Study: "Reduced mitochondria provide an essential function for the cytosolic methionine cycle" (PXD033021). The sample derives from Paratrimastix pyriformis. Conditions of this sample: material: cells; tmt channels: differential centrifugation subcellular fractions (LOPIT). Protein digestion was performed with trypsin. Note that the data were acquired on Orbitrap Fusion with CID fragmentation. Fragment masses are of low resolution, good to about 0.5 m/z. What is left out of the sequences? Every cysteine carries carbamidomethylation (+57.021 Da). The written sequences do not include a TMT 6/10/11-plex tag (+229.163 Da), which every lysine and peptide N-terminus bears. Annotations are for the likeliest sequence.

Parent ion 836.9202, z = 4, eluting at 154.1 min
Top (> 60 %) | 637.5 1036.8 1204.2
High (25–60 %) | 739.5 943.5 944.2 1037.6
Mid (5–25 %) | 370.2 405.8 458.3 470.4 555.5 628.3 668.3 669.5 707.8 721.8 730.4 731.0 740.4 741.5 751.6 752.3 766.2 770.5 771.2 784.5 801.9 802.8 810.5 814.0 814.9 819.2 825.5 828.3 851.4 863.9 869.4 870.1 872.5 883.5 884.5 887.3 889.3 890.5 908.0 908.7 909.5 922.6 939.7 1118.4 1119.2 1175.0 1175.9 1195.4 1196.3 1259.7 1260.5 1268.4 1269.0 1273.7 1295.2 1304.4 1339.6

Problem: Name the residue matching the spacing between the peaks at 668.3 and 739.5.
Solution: Difference 71.2, in line with alanine (A) (residue mass 71.0).

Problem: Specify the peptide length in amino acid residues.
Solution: 27 residues long.

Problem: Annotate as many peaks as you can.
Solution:
mz,ion
370.2,b5++
405.8,b6++
458.3,b2
470.4,b7++
637.5,b10++
668.3,b4
669.5,b4 M+1
739.5,b5
740.4,b5 M+1
751.6,y12++
801.9,y13++
810.5,b6
851.4,y14++
869.4,y22+++
889.3,y7
908.0,y15++
922.6,b15++
943.5,y16++
1036.8,y17++ or b17-H2O++
1118.4,y9
1119.2,y9 M+1
1175.0,y19++
1268.4,y21++ or b21-H2O++
1273.7,b10
1339.6,y23++

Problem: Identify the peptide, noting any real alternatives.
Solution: IDPLAAEGNYWALVTFVHNDPNPQYDR
Confidence: near certain

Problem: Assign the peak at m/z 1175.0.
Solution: m/z 1175.0: y19++, the last 19 residues (NYWALVTFVHNDPNPQYDR), charge 2+.